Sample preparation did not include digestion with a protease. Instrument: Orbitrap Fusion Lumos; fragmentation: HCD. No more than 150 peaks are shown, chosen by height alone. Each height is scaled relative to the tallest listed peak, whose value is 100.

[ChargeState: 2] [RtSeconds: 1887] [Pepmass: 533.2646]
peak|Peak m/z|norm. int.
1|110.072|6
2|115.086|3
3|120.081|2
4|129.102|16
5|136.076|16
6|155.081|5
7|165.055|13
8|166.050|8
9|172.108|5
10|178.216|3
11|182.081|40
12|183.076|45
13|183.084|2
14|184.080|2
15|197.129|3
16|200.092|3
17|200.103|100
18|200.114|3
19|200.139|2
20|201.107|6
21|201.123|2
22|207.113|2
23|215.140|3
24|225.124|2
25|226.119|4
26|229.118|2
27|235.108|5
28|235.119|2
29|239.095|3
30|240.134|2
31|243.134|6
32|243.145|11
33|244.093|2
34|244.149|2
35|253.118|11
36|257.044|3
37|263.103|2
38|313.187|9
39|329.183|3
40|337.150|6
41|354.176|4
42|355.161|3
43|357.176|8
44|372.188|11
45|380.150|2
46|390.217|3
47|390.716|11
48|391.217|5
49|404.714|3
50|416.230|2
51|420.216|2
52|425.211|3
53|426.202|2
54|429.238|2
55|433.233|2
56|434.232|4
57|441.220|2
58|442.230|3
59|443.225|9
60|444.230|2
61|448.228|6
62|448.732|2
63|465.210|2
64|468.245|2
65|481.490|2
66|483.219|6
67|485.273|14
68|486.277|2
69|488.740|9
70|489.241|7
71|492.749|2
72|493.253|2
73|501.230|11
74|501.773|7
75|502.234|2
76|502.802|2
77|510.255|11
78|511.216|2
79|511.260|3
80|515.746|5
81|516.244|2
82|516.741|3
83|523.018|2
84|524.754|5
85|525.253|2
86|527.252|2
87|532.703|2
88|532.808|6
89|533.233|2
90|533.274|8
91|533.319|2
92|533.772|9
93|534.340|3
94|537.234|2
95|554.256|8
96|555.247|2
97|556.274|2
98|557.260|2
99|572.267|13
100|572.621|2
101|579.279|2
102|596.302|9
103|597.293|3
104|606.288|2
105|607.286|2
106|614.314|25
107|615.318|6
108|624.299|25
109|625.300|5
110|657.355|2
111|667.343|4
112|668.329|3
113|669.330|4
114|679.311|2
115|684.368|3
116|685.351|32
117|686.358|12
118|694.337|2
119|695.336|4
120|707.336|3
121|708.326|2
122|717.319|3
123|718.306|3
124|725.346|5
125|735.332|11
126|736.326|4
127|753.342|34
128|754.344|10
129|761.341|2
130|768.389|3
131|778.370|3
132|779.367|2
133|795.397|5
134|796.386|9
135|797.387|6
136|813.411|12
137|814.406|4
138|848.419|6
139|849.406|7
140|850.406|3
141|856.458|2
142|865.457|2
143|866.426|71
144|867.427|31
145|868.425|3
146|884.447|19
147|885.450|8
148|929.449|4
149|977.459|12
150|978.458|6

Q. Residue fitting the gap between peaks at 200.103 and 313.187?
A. A residue mass of 113.084, that of leucine or isoleucine (L/I), matches the observed gap of 113.084.

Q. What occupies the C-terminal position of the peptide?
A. Tyrosine [Y].

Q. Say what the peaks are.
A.
  136.076 imm. Y
  172.108 a2
  182.081 y1
  183.076 b2-NH3
  183.084 y1 iso1
  184.080 b2-NH3 iso1
  200.103 b2
  201.107 b2 iso1
  215.140 int IE-CO
  225.124 int IE-H2O
  235.108 y2-H2O
  243.134 int IE
  243.145 int NK
  244.093 int EN
  244.149 int NK iso1
  253.118 y2
  313.187 b3
  329.183 int KEA
  354.176 int ENK-H2O
  357.176 int IEN
  372.188 int ENK
  442.230 b4
  443.225 int NKEA
  444.230 int NKEA iso1
  485.273 int IENK
  486.277 int IENK iso1
  488.740 y8-H2O^2
  489.241 y8-H2O^2 iso1
  501.230 int ENKE
  502.234 int ENKE iso1
  510.255 y4
  511.260 y4 iso1
  524.754 p-NH3^2
  525.253 p-NH3^2 iso1
  556.274 b5
  606.288 y5-H2O
  607.286 y5-H2O iso1
  624.299 y5
  625.300 y5 iso1
  667.343 b6-NH3
  684.368 b6
  735.332 y6-H2O
  753.342 y6
  754.344 y6 iso1
  795.397 b7-H2O
  796.386 b7-NH3
  797.387 b7-NH3 iso1
  813.411 b7
  814.406 b7 iso1
  848.419 y7-H2O
  849.406 y7-NH3
  850.406 y7-NH3 iso1
  856.458 a8
  866.426 y7
  867.427 y7 iso1
  868.425 y7 iso2
  884.447 b8
  885.450 b8 iso1
  977.459 y8-NH3
  978.458 y8-NH3 iso1

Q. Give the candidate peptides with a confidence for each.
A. AQIENKEAY (prob. 99%)

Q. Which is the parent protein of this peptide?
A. Granule associated Rac and RHOG effector protein 1 (GARRE1, O15063), residues 427 to 435.

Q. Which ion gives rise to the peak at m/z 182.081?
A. That peak, m/z 182.081, is y1: the last residue (Y), charge 1+.